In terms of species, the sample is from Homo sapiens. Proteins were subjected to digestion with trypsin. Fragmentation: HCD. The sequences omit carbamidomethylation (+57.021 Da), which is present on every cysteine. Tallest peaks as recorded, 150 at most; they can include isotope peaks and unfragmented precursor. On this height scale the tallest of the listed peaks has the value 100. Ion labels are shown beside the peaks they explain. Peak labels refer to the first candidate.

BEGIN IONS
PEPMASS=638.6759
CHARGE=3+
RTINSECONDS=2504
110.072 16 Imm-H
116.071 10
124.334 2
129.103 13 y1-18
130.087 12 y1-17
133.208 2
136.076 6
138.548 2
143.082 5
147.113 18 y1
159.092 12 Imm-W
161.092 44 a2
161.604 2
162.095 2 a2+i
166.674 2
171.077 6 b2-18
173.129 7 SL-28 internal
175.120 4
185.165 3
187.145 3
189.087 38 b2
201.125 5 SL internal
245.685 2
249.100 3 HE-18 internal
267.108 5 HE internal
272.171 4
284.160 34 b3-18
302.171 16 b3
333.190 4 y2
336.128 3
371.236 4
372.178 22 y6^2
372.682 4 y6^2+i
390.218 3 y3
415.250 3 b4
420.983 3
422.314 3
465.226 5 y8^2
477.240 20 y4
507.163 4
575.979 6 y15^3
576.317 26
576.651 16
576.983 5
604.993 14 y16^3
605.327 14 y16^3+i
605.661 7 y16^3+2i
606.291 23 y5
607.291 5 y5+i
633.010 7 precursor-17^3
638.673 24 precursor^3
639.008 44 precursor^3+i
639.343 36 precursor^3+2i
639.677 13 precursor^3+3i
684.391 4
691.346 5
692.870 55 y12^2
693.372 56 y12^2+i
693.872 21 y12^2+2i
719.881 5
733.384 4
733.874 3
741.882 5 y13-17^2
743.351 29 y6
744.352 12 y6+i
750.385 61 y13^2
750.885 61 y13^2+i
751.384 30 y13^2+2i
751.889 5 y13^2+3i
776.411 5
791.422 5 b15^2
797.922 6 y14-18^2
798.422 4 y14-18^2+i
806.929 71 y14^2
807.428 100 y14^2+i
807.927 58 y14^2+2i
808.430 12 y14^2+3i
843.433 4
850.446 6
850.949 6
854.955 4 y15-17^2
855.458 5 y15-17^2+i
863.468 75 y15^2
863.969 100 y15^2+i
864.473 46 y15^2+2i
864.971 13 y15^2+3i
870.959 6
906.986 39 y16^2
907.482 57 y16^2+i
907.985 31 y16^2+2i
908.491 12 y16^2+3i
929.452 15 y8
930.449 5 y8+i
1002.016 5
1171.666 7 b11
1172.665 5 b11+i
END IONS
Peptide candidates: {"TSLIDSRLVSVHESGWK": "99%"}
PTMs: none
Molecular formula: C84H136N24O27
Calculated mass: 1913.0007 Da
Share of listed intensity explained: 90%
Backbone bonds with an ion: 12 of 16
Neutral mass: 1913.006 Da
Order not fixed by the main ion series: S6-V9, S10-V11